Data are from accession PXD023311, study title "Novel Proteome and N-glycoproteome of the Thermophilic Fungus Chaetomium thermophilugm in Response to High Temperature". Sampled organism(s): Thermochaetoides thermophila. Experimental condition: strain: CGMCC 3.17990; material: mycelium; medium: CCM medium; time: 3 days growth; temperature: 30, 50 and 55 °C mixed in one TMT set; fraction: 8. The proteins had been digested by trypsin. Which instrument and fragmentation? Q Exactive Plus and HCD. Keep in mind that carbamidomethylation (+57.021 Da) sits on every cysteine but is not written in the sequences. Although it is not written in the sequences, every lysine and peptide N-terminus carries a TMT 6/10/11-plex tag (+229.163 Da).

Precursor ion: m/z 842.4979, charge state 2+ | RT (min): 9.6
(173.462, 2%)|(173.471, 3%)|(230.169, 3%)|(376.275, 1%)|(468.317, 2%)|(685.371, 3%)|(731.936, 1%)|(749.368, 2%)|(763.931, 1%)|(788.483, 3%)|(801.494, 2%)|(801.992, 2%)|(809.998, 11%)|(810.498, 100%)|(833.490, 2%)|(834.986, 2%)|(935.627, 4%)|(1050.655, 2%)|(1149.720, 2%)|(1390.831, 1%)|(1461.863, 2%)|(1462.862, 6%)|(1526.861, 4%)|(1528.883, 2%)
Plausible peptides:
1. GM[Oxidation]TVDTTKK: 90%
Molecular formula: C64[13C]12H133N14[15N]3O22S; Precursor error: -2.0 ppm; Explained intensity: 75%; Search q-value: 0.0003; Protein: Glucanase (CTHT_0031000, G0S477); Location: 296-304; Organism: Chaetomium thermophilum; Neutral mass: 1682.981 Da; Order not shown by the fragments: G1-T3, T6-K8
Assignments:
cleaved tag: 230.17
y1: 376.28
y4++: 468.32
b5-CH4SO: 685.37
b5: 749.37
prec-CH4SO++: 810.50
prec-H2O++: 833.49
y4: 935.63
y5: 1050.66
y6: 1149.72